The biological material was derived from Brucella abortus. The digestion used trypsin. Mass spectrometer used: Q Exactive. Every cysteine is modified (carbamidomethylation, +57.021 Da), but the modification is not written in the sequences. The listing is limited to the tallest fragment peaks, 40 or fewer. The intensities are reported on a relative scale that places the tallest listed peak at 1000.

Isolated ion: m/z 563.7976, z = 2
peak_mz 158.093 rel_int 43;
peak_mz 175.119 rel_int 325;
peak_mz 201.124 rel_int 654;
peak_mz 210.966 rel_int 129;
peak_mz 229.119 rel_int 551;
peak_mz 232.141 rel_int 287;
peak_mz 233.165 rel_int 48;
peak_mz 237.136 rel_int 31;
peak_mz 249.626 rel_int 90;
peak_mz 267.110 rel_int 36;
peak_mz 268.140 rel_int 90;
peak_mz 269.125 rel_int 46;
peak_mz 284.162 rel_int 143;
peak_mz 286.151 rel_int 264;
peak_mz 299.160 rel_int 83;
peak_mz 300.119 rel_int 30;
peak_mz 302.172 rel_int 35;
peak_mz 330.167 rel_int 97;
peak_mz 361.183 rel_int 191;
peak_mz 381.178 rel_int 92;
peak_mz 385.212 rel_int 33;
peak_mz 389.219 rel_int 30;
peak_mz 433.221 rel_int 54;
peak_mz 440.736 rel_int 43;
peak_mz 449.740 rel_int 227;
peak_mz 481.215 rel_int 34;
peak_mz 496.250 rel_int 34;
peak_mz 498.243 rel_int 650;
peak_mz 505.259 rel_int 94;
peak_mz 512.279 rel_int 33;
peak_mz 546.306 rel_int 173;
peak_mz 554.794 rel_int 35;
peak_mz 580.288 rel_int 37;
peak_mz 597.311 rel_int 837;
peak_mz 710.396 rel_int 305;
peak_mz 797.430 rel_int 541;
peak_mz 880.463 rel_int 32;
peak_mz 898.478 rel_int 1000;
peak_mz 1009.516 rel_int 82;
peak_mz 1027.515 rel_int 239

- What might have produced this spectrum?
  VETSIVHEGR [99%]

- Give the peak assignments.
  y8 898.478
y5 597.311
a2 201.124
y4 498.243
b2 229.119
y7 797.430
y1 175.119
y6 710.396
y2 232.141
y9 1027.515
y8++ 449.740
y3 361.183
b3 330.167
y9-H2O++ 505.259
y5++ 299.160
y9-H2O 1009.516
y8-H2O++ 440.736
y1-NH3 158.093
y5-NH3 580.288
internal HE 267.110
a3 302.172
precursor-H2O++ 554.794
y4-NH3 481.215
y8-H2O 880.463
internal VH 237.136

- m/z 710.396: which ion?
  The peak at m/z 710.396 is the ion y6, which here means the last 6 residues (IVHEGR), charge 1+.

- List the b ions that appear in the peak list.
  b2 and b3.

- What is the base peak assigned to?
  m/z 898.478 = y8; the last 8 residues (TSIVHEGR), charge 1+.